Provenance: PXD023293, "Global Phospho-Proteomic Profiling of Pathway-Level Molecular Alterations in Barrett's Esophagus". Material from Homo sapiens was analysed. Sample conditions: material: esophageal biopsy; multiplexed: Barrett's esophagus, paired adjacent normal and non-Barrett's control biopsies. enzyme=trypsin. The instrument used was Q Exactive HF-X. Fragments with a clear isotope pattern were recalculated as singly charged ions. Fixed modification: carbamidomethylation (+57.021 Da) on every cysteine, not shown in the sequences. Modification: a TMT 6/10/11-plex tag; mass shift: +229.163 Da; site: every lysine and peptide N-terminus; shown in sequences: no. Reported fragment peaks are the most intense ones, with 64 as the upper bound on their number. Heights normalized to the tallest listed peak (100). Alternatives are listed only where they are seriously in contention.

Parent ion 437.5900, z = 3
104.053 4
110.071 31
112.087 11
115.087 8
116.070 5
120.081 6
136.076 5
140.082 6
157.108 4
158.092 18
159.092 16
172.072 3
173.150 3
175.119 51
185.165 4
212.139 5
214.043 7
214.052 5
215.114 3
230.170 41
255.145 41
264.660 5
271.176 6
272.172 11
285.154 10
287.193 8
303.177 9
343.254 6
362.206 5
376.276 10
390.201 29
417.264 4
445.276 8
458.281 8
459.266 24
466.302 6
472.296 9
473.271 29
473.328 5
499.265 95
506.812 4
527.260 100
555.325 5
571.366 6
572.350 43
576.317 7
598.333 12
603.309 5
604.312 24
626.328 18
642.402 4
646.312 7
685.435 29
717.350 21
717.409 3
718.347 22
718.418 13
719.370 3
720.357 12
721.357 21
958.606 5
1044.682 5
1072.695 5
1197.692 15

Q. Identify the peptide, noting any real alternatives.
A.
- CHVILGNLR (99%)

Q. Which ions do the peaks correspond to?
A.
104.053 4 ?
110.071 31 imm. H
112.087 11 imm. R-17
115.087 8 ?
116.070 5 ?
120.081 6 ?
136.076 5 ?
140.082 6 ?
157.108 4 y1-18
158.092 18 y1-17
159.092 16 ?
172.072 3 int GN
173.150 3 ?
175.119 51 y1
185.165 4 ?
212.139 5 ?
214.043 7 ?
214.052 5 ?
215.114 3 ?
230.170 41 tag ion
255.145 41 ?
264.660 5 ?
271.176 6 y2-17
272.172 11 ?
285.154 10 int LGN
287.193 8 ?
303.177 9 ?
343.254 6 ?
362.206 5 a1
376.276 10 ?
390.201 29 b1
417.264 4 ?
445.276 8 ?
458.281 8 ?
459.266 24 y4
466.302 6 ?
472.296 9 ?
473.271 29 ?
473.328 5 ?
499.265 95 a2
506.812 4 ?
527.260 100 b2
555.325 5 y5-17
571.366 6 ?
572.350 43 y5
576.317 7 ?
598.333 12 a3
603.309 5 ?
604.312 24 ?
626.328 18 b3
642.402 4 ?
646.312 7 ?
685.435 29 y6
717.350 21 ?
717.409 3 ?
718.347 22 ?
718.418 13 ?
719.370 3 ?
720.357 12 ?
721.357 21 ?
958.606 5 ?
1044.682 5 ?
1072.695 5 ?
1197.692 15 ?

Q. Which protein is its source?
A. Polyprenal reductase (SRD5A3, Q9H8P0), residues 220 to 228.

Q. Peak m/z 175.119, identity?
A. For m/z 175.119, the assignment is y1: the last residue (R), charge 1+.